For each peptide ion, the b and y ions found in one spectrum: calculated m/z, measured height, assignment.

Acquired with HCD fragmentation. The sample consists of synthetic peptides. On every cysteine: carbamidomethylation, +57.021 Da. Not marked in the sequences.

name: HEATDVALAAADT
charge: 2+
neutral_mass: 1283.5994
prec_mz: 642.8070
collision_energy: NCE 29
data:
- {mz: 120.066, intensity: 71, label: "y1"}
- {mz: 235.092, intensity: 195, label: "y2"}
- {mz: 267.109, intensity: 68, label: "b2"}
- {mz: 306.130, intensity: 39, label: "y3"}
- {mz: 327.148, intensity: 16, label: "b6++"}
- {mz: 338.146, intensity: 23, label: "b3"}
- {mz: 362.667, intensity: 221, label: "b7++"}
- {mz: 377.167, intensity: 45, label: "y4"}
- {mz: 419.209, intensity: 910, label: "b8++"}
- {mz: 439.194, intensity: 15, label: "b4"}
- {mz: 448.204, intensity: 31, label: "y5"}
- {mz: 454.727, intensity: 999, label: "b9++"}
- {mz: 490.246, intensity: 200, label: "b10++"}
- {mz: 525.764, intensity: 22, label: "b11++"}
- {mz: 554.221, intensity: 60, label: "b5"}
- {mz: 561.288, intensity: 15, label: "y6"}
- {mz: 653.289, intensity: 156, label: "b6"}
- {mz: 724.326, intensity: 681, label: "b7"}
- {mz: 837.410, intensity: 355, label: "b8"}
- {mz: 908.447, intensity: 272, label: "b9"}
- {mz: 979.484, intensity: 177, label: "b10"}
- {mz: 1050.521, intensity: 111, label: "b11"}
- {mz: 1165.548, intensity: 16, label: "b12"}

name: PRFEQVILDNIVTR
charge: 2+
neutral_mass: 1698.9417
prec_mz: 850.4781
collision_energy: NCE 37
data:
- {mz: 175.119, intensity: 426, label: "y1"}
- {mz: 254.161, intensity: 335, label: "b2"}
- {mz: 276.167, intensity: 106, label: "y2"}
- {mz: 375.235, intensity: 78, label: "y3"}
- {mz: 401.230, intensity: 27, label: "b3"}
- {mz: 435.745, intensity: 72, label: "b7++"}
- {mz: 488.319, intensity: 59, label: "y4"}
- {mz: 530.272, intensity: 255, label: "b4"}
- {mz: 549.801, intensity: 100, label: "b9++"}
- {mz: 602.362, intensity: 999, label: "y5"}
- {mz: 606.822, intensity: 77, label: "b10++"}
- {mz: 658.331, intensity: 91, label: "b5"}
- {mz: 663.364, intensity: 46, label: "b11++"}
- {mz: 717.389, intensity: 132, label: "y6"}
- {mz: 757.399, intensity: 243, label: "b6"}
- {mz: 801.952, intensity: 76, label: "y13++"}
- {mz: 830.473, intensity: 193, label: "y7"}
- {mz: 870.483, intensity: 237, label: "b7"}
- {mz: 943.557, intensity: 325, label: "y8"}
- {mz: 983.567, intensity: 95, label: "b8"}
- {mz: 1042.625, intensity: 225, label: "y9"}
- {mz: 1098.594, intensity: 734, label: "b9"}
- {mz: 1170.684, intensity: 223, label: "y10"}
- {mz: 1212.637, intensity: 341, label: "b10"}
- {mz: 1299.727, intensity: 144, label: "y11"}
- {mz: 1325.721, intensity: 102, label: "b11"}
- {mz: 1424.790, intensity: 42, label: "b12"}
- {mz: 1446.795, intensity: 310, label: "y12"}
- {mz: 1525.837, intensity: 30, label: "b13"}

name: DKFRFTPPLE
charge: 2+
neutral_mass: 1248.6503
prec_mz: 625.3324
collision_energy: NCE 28
data:
- {mz: 148.060, intensity: 183, label: "y1"}
- {mz: 244.129, intensity: 32, label: "b2"}
- {mz: 261.145, intensity: 36, label: "y2"}
- {mz: 358.197, intensity: 163, label: "y3"}
- {mz: 391.198, intensity: 16, label: "b3"}
- {mz: 398.211, intensity: 19, label: "b6++"}
- {mz: 446.737, intensity: 374, label: "b7++"}
- {mz: 455.250, intensity: 999, label: "y4"}
- {mz: 495.264, intensity: 844, label: "b8++"}
- {mz: 547.299, intensity: 34, label: "b4"}
- {mz: 551.806, intensity: 681, label: "b9++"}
- {mz: 556.298, intensity: 22, label: "y5"}
- {mz: 567.819, intensity: 53, label: "y9++"}
- {mz: 694.367, intensity: 29, label: "b5"}
- {mz: 795.415, intensity: 525, label: "b6"}
- {mz: 859.467, intensity: 45, label: "y7"}
- {mz: 892.468, intensity: 54, label: "b7"}
- {mz: 989.520, intensity: 10, label: "b8"}
- {mz: 1006.536, intensity: 94, label: "y8"}
- {mz: 1102.604, intensity: 102, label: "b9"}

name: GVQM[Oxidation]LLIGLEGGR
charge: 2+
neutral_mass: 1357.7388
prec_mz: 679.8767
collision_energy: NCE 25
data:
- {mz: 157.097, intensity: 67, label: "b2"}
- {mz: 175.119, intensity: 22, label: "y1"}
- {mz: 232.140, intensity: 22, label: "y2"}
- {mz: 285.156, intensity: 149, label: "b3"}
- {mz: 289.162, intensity: 143, label: "y3"}
- {mz: 351.201, intensity: 1, label: "y7++"}
- {mz: 418.204, intensity: 183, label: "y4"}
- {mz: 432.191, intensity: 135, label: "b4"}
- {mz: 464.285, intensity: 3, label: "y9++"}
- {mz: 531.289, intensity: 107, label: "y5"}
- {mz: 537.802, intensity: 15, label: "y10++"}
- {mz: 545.275, intensity: 203, label: "b5"}
- {mz: 588.310, intensity: 999, label: "y6"}
- {mz: 601.832, intensity: 320, label: "y11++"}
- {mz: 651.366, intensity: 7, label: "y12++"}
- {mz: 658.359, intensity: 257, label: "b6"}
- {mz: 701.394, intensity: 555, label: "y7"}
- {mz: 771.443, intensity: 172, label: "b7"}
- {mz: 814.478, intensity: 379, label: "y8"}
- {mz: 828.465, intensity: 32, label: "b8"}
- {mz: 927.562, intensity: 145, label: "y9"}
- {mz: 941.549, intensity: 32, label: "b9"}
- {mz: 1070.591, intensity: 13, label: "b10"}
- {mz: 1074.598, intensity: 133, label: "y10"}
- {mz: 1127.613, intensity: 3, label: "b11"}
- {mz: 1184.634, intensity: 1, label: "b12"}
- {mz: 1202.656, intensity: 18, label: "y11"}

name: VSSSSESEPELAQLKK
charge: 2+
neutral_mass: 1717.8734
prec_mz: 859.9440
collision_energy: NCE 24
data:
- {mz: 147.113, intensity: 83, label: "y1"}
- {mz: 187.108, intensity: 50, label: "b2"}
- {mz: 275.208, intensity: 103, label: "y2"}
- {mz: 361.172, intensity: 32, label: "b4"}
- {mz: 388.292, intensity: 91, label: "y3"}
- {mz: 448.204, intensity: 18, label: "b5"}
- {mz: 516.350, intensity: 89, label: "y4"}
- {mz: 577.246, intensity: 95, label: "b6"}
- {mz: 587.388, intensity: 129, label: "y5"}
- {mz: 636.346, intensity: 11, label: "y11++"}
- {mz: 664.278, intensity: 47, label: "b7"}
- {mz: 679.862, intensity: 115, label: "y12++"}
- {mz: 700.472, intensity: 79, label: "y6"}
- {mz: 723.378, intensity: 151, label: "y13++"}
- {mz: 766.894, intensity: 465, label: "y14++"}
- {mz: 793.321, intensity: 201, label: "b8"}
- {mz: 810.410, intensity: 290, label: "y15++"}
- {mz: 926.567, intensity: 999, label: "y8"}
- {mz: 1055.609, intensity: 181, label: "y9"}
- {mz: 1132.500, intensity: 41, label: "b11"}
- {mz: 1142.642, intensity: 336, label: "y10"}
- {mz: 1203.538, intensity: 42, label: "b12"}
- {mz: 1271.684, intensity: 116, label: "y11"}
- {mz: 1331.596, intensity: 26, label: "b13"}
- {mz: 1358.716, intensity: 104, label: "y12"}
- {mz: 1444.680, intensity: 36, label: "b14"}
- {mz: 1445.748, intensity: 52, label: "y13"}
- {mz: 1532.780, intensity: 14, label: "y14"}

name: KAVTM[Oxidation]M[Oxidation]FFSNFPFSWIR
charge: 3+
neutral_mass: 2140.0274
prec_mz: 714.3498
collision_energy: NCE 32
data:
- {mz: 175.119, intensity: 186, label: "y1"}
- {mz: 200.139, intensity: 32, label: "b2"}
- {mz: 274.149, intensity: 32, label: "b5++"}
- {mz: 288.203, intensity: 40, label: "y2"}
- {mz: 299.208, intensity: 33, label: "b3"}
- {mz: 347.667, intensity: 85, label: "b6++"}
- {mz: 403.221, intensity: 168, label: "y6++"}
- {mz: 421.201, intensity: 32, label: "b7++"}
- {mz: 474.282, intensity: 60, label: "y3"}
- {mz: 494.735, intensity: 31, label: "b8++"}
- {mz: 547.291, intensity: 62, label: "b5"}
- {mz: 561.314, intensity: 186, label: "y4"}
- {mz: 668.807, intensity: 68, label: "b11++"}
- {mz: 694.326, intensity: 108, label: "b6"}
- {mz: 708.383, intensity: 269, label: "y5"}
- {mz: 805.436, intensity: 999, label: "y6"}
- {mz: 841.395, intensity: 136, label: "b7"}
- {mz: 952.504, intensity: 98, label: "y7"}
- {mz: 988.463, intensity: 37, label: "b8"}
- {mz: 1066.547, intensity: 49, label: "y8"}
- {mz: 1075.495, intensity: 28, label: "b9"}
- {mz: 1153.579, intensity: 98, label: "y9"}
- {mz: 1189.538, intensity: 138, label: "b10"}
- {mz: 1300.647, intensity: 28, label: "y10"}
- {mz: 1336.606, intensity: 30, label: "b11"}

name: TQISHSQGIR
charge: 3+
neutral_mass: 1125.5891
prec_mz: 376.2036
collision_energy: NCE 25
data:
- {mz: 175.119, intensity: 88, label: "y1"}
- {mz: 230.114, intensity: 371, label: "b2"}
- {mz: 345.224, intensity: 106, label: "y3"}
- {mz: 349.191, intensity: 394, label: "y6++"}
- {mz: 392.707, intensity: 727, label: "y7++"}
- {mz: 449.249, intensity: 999, label: "y8++"}
- {mz: 473.283, intensity: 99, label: "y4"}
- {mz: 513.278, intensity: 197, label: "y9++"}
- {mz: 560.315, intensity: 325, label: "y5"}
- {mz: 697.374, intensity: 73, label: "y6"}
- {mz: 784.406, intensity: 124, label: "y7"}

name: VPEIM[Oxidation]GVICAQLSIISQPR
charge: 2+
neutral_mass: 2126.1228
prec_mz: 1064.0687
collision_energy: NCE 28
data:
- {mz: 197.128, intensity: 99, label: "b2"}
- {mz: 272.172, intensity: 359, label: "y2"}
- {mz: 400.230, intensity: 112, label: "y3"}
- {mz: 439.255, intensity: 117, label: "b4"}
- {mz: 487.262, intensity: 340, label: "y4"}
- {mz: 586.291, intensity: 165, label: "b5"}
- {mz: 600.346, intensity: 357, label: "y5"}
- {mz: 742.380, intensity: 651, label: "b7"}
- {mz: 800.462, intensity: 412, label: "y7"}
- {mz: 855.464, intensity: 541, label: "b8"}
- {mz: 1014.534, intensity: 682, label: "y18++"}
- {mz: 1112.642, intensity: 170, label: "y10"}
- {mz: 1272.673, intensity: 903, label: "y11"}
- {mz: 1327.675, intensity: 111, label: "b12"}
- {mz: 1385.757, intensity: 999, label: "y12"}
- {mz: 1541.847, intensity: 317, label: "y14"}